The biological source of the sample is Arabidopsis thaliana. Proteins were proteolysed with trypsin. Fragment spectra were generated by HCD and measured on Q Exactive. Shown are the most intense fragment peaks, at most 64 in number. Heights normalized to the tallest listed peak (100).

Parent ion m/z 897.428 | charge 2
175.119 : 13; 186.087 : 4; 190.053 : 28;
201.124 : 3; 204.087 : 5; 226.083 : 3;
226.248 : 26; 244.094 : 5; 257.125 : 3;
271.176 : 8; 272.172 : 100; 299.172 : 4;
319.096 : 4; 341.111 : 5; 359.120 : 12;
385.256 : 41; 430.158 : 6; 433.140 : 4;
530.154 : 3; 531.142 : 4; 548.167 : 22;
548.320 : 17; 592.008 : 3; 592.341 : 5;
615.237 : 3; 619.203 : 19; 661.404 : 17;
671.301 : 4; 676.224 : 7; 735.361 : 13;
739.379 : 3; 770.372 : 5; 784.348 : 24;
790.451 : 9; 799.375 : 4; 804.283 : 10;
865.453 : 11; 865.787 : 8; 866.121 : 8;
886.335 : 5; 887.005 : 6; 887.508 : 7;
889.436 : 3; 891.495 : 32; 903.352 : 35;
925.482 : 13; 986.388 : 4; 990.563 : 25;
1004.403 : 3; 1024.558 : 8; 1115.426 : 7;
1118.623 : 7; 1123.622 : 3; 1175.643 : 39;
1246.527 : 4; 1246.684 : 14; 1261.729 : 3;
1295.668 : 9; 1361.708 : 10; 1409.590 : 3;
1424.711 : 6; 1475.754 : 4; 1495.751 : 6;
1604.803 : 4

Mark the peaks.
175.12 is y1 +R, 272.17 is y2 +P, 385.26 is y3 +I, 548.32 is y4 +Y, 661.40 is y5 +L, 790.45 is y6 +E, 891.50 is y7 +T, 990.56 is y8 +V, 1118.62 is y9 +Q, 1175.64 is y10 +G, 1246.68 is y11 +A, 1361.71 is y12 +D, 1475.75 is y13 +N, 1604.80 is y14 +E, 190.05 is b1 +[Acetyl]-M[Oxidation], 319.10 is b2 +E, 433.14 is b3 +N, 548.17 is b4 +D, 619.20 is b5 +A, 676.22 is b6 +G, 804.28 is b7 +Q, 903.35 is b8 +V, 1004.40 is b9 +T, 1246.53 is b11 +EL, 1409.59 is b12 +Y, 530.15 is b4-H2O, 531.14 is b4-NH3, 986.39 is b9-H2O, 1115.43 is b10-H2O, 186.09 is internal-GQ, 201.12 is internal-VT, 226.08 is internal-EN-H2O, 244.09 is internal-EN, 257.13 is internal-AGQ, 341.11 is internal-END-H2O, 359.12 is internal-END, 430.16 is internal-ENDA

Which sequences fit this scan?
[Acetyl]-M[Oxidation]ENDAGQVTELYIPR 0.90